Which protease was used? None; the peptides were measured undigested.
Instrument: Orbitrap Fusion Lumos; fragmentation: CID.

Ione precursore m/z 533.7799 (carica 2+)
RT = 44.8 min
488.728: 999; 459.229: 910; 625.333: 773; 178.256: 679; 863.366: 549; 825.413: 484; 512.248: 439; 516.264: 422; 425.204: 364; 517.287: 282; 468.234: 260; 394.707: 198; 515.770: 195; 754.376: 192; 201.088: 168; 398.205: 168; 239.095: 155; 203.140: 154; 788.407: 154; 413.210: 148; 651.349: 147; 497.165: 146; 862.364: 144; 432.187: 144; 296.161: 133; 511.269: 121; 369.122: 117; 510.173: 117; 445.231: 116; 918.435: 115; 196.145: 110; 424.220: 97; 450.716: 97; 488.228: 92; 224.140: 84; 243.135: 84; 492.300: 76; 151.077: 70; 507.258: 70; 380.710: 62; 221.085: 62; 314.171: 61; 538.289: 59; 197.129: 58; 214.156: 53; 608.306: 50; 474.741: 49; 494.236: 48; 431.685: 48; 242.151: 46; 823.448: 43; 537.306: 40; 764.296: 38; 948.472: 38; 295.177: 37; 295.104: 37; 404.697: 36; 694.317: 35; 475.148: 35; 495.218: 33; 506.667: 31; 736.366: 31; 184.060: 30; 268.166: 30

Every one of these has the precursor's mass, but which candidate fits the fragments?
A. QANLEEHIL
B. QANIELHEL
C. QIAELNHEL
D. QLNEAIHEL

Choice C, QIAELNHEL.

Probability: 0.99
Peak annotations: 398.21 y3; 512.25 y4; 625.33 y5; 754.38 y6; 825.41 y7; 413.21 y7^2+; 242.15 b2; 468.23 b8^2+; 243.14 y2-H2O; 494.24 y4-H2O; 495.22 y4-NH3; 608.31 y5-NH3; 736.37 y6-H2O; 404.70 y7-NH3^2+; 224.14 b2-H2O; 295.18 b3-H2O; 296.16 b3-NH3; 424.22 b4-H2O; 425.20 b4-NH3; 537.31 b5-H2O; 538.29 b5-NH3; 651.35 b6-H2O; 788.41 b7-H2O; 394.71 b7-H2O^2+; 918.44 b8-NH3; 459.23 b8-H2O^2+; 214.16 a2; 201.09 int. AE; 314.17 int. IAE